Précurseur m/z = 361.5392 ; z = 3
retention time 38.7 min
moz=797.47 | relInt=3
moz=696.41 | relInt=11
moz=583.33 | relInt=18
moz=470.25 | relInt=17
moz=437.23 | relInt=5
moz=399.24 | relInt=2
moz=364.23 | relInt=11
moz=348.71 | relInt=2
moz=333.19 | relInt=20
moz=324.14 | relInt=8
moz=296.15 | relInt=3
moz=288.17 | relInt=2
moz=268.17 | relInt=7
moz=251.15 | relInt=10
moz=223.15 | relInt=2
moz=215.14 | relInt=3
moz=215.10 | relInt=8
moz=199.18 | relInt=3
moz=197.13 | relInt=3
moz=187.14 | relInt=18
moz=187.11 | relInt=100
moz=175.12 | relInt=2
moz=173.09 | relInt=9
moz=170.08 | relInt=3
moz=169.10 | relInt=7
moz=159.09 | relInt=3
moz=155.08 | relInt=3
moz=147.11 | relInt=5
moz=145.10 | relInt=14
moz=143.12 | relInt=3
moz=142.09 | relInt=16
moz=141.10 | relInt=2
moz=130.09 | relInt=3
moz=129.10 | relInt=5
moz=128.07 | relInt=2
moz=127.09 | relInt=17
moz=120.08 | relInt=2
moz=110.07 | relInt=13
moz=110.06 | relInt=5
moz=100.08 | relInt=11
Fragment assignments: y1 = 147.11, y2 = 333.19, y3 = 470.25, y4 = 583.33, y5 = 696.41, y5^2+ = 348.71, y6 = 797.47, y6^2+ = 399.24, b2 = 215.10, y1-18 = 129.10, y1-17 = 130.09, a2 = 187.11, int(AT-28) = 145.10, int(AT-18) = 155.08, int(AT) = 173.09, int(LH-28) = 223.15, int(LH) = 251.15, int(HW-28) = 296.15, int(HW) = 324.14, int(ILH) = 364.23, immonium H = 110.07, immonium W = 159.09
Match: DVATILHWK
ID confidence: near certain, 99%
Monoisotopic mass: 1081.5920 Da; Precursor error: +3.4 ppm; Cleavages seen: 7 of 8; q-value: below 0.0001; From protein: Beta carbonic anhydrase 1, chloroplastic (BCA1, P27140); Taxon: Arabidopsis thaliana

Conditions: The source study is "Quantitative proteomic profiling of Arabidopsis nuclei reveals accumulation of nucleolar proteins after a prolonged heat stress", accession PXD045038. The origin of the sample is Arabidopsis thaliana. The sample: strain: Col-0; material: seedling nuclei; time: 15-day-old seedlings; medium: MS medium with 1% sucrose; extract: nuclear protein extract. Enzyme: trypsin. Instrument | Q Exactive Plus.